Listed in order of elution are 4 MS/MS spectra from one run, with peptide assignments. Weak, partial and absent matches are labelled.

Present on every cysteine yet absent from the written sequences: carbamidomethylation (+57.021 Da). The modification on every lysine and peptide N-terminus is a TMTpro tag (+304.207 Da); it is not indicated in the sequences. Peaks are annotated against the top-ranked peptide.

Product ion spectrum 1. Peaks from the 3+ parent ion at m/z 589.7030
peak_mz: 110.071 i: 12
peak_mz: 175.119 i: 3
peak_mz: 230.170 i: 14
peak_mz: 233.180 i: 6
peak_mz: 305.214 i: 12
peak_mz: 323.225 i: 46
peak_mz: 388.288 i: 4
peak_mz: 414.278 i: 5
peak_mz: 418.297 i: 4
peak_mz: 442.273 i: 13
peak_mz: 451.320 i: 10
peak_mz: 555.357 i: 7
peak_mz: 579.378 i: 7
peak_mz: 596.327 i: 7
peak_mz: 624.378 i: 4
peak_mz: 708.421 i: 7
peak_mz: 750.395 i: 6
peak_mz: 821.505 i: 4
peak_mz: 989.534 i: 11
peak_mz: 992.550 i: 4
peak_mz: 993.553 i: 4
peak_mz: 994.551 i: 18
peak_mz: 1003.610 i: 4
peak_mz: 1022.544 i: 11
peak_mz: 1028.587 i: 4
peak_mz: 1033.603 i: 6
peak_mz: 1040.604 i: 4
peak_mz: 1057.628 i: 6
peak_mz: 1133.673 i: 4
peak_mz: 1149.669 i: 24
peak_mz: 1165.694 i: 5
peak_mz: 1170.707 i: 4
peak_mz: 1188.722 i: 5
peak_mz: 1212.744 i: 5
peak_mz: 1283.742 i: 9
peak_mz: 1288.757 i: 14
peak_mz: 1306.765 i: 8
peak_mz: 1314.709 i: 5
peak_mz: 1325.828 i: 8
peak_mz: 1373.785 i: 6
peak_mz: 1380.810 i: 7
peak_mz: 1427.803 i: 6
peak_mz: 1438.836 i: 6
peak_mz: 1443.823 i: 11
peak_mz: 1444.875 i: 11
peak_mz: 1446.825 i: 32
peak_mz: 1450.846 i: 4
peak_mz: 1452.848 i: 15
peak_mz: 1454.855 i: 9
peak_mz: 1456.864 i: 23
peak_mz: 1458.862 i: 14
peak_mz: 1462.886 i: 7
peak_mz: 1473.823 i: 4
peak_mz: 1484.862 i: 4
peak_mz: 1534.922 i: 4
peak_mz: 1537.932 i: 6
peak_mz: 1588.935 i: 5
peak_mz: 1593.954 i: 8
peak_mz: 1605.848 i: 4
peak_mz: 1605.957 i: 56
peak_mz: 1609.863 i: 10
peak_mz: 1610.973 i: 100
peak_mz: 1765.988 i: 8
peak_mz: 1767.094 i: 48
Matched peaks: no ion series assigned
Possible peptides: unassigned

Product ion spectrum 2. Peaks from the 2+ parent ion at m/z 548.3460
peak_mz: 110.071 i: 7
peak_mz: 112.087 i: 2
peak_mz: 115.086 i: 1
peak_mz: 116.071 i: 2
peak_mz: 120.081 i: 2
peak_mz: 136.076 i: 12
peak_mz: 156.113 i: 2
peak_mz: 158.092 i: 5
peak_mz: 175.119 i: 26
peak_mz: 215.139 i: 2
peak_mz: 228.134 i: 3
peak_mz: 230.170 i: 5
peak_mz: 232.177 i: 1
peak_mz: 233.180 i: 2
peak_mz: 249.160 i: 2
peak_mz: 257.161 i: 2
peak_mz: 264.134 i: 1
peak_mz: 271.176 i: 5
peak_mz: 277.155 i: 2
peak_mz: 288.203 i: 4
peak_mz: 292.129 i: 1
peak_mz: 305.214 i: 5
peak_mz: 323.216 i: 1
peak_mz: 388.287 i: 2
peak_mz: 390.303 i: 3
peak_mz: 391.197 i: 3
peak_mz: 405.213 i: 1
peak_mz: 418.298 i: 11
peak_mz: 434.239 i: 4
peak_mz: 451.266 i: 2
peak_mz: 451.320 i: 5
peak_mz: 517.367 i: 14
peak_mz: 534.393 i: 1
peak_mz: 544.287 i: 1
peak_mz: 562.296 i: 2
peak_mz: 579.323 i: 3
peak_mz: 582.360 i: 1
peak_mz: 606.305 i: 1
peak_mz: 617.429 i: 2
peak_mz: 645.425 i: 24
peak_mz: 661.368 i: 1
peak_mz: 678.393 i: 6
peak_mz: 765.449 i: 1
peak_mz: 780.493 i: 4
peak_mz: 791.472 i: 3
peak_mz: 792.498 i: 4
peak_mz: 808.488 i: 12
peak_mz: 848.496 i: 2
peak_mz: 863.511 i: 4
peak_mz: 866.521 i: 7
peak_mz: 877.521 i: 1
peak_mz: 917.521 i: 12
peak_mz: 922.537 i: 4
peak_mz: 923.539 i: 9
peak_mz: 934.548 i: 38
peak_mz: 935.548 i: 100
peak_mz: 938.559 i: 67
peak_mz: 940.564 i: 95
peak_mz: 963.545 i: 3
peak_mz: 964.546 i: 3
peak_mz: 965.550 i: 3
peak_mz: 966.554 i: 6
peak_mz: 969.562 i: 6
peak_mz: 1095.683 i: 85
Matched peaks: no ion series assigned
Possible peptides: no reliable match

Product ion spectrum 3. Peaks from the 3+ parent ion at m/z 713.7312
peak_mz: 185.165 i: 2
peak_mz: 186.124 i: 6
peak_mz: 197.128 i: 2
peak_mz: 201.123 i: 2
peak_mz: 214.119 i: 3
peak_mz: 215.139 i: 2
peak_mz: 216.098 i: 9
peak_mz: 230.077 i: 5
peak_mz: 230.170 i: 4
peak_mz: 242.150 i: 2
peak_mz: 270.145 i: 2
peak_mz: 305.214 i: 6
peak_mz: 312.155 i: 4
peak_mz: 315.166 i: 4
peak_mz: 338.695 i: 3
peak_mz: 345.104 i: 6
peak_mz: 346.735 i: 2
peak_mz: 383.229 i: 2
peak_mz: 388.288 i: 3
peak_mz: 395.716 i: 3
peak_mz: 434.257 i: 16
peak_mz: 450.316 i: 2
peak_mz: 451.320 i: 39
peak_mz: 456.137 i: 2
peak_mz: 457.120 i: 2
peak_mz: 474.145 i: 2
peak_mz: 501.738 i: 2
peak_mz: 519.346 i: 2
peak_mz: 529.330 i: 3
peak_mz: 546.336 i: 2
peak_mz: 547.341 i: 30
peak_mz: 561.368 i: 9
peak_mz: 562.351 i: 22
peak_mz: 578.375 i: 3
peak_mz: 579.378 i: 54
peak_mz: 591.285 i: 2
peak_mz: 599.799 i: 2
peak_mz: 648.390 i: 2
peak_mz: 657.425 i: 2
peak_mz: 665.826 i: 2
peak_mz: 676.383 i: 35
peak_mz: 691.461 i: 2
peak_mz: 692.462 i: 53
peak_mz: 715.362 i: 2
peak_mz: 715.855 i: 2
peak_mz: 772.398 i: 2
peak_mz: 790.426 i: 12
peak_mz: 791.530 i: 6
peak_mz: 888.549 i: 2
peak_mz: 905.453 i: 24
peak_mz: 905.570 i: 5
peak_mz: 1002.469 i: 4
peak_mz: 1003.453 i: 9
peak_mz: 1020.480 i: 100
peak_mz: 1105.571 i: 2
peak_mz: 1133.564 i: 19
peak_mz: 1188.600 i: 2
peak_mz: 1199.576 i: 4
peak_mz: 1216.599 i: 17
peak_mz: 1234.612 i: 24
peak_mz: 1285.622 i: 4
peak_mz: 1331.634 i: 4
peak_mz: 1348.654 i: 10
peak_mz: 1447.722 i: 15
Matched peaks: no ion series assigned
Possible peptides: no confident match

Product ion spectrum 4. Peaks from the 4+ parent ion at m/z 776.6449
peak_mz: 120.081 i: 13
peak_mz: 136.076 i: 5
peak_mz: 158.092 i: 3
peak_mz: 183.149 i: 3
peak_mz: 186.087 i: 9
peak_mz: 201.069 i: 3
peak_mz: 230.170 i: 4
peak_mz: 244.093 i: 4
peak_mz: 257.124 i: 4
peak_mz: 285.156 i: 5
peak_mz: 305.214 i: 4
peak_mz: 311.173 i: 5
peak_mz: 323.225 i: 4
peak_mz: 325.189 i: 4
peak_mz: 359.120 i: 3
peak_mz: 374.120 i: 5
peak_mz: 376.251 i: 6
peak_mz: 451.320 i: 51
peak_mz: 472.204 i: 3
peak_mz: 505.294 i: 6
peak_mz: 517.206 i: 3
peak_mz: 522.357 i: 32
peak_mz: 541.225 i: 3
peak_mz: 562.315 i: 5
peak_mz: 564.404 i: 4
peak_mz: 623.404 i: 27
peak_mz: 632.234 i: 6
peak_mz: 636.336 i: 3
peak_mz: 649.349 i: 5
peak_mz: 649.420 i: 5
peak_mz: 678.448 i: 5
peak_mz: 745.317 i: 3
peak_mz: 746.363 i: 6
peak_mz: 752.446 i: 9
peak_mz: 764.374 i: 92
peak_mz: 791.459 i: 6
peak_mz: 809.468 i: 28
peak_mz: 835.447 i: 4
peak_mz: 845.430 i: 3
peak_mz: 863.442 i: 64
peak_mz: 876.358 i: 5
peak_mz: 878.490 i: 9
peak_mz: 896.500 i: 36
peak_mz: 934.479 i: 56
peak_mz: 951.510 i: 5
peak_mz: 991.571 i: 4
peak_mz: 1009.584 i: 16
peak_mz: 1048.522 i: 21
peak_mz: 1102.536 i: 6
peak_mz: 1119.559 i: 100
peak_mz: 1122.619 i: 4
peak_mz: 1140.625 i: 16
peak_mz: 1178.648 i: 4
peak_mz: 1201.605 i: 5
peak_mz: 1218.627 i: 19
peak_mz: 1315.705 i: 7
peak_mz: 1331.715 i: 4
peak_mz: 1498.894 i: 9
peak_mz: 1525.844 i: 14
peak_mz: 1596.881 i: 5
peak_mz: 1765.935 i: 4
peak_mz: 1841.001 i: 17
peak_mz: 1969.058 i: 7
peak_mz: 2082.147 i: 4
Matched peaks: no ion series assigned
Possible peptides: no peptide assigned

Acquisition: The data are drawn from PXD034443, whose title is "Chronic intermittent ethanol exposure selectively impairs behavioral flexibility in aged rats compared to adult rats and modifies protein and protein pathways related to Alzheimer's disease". The sample was sourced from Rattus norvegicus. Experimental condition: material: hippocampus; time: young adult (8 weeks old at start); tmt mix: ethanol gavage and water gavage rats; fraction: 17. Proteins were cut into peptides with trypsin. The mass spectrometer was Q Exactive HF.